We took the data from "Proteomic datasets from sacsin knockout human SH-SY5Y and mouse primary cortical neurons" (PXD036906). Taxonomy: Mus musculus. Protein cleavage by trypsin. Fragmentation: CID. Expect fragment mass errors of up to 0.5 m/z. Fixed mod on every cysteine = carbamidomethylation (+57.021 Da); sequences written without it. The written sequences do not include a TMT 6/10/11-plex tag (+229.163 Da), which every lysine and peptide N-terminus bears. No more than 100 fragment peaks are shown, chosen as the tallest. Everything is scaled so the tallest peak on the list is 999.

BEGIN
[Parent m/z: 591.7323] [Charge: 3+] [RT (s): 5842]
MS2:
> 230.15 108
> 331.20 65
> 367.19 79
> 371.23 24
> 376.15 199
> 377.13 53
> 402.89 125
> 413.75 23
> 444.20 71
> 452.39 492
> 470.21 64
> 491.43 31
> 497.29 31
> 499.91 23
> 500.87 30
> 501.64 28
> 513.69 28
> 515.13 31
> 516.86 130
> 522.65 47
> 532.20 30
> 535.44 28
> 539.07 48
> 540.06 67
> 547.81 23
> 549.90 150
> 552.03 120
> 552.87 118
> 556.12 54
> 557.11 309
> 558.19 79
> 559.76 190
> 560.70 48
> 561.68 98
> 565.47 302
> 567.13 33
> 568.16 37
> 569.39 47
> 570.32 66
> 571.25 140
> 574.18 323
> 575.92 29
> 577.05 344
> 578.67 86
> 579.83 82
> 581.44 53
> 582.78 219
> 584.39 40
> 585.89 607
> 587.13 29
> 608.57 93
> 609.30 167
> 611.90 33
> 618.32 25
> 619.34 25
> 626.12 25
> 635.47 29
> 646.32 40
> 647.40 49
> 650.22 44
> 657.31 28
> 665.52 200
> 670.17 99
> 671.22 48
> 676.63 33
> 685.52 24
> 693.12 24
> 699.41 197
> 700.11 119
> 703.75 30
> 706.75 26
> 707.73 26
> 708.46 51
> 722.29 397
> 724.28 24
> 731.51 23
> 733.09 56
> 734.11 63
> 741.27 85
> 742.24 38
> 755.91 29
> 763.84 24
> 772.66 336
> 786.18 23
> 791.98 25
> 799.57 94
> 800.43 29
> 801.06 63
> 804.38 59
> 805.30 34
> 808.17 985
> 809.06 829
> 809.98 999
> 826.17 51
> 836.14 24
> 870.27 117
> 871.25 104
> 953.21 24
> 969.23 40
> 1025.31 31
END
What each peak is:
ion	m/z
y1	376.15
y1 isotope	377.13
y3++	402.89
b2	444.20
y4++	452.39
y5++	516.86
y6++	552.03
b3	557.11
b3 isotope	558.19
precursor-H2O+++	585.89
y7++	609.30
y8++	665.52
b4	670.17
b4 isotope	671.22
b9++	699.41
y9++	722.29
b5	741.27
b5 isotope	742.24
y3	804.38
y3 isotope	805.30
b6	870.27
Ranked matches:
1. TLLLAEVAKK [confident]
Formula: C74[13C]12H152N15[15N]3O20; Error: +0.4 ppm; Intensity explained: 31%; Bond coverage: 8 of 9; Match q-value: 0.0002; Protein match: NACHT and WD repeat domain-containing protein 2 (Nwd2, Q6P5U7); Protein positions: 423-432; Precursor neutral mass: 1772.175 Da; Order not shown by the fragments: A8-K9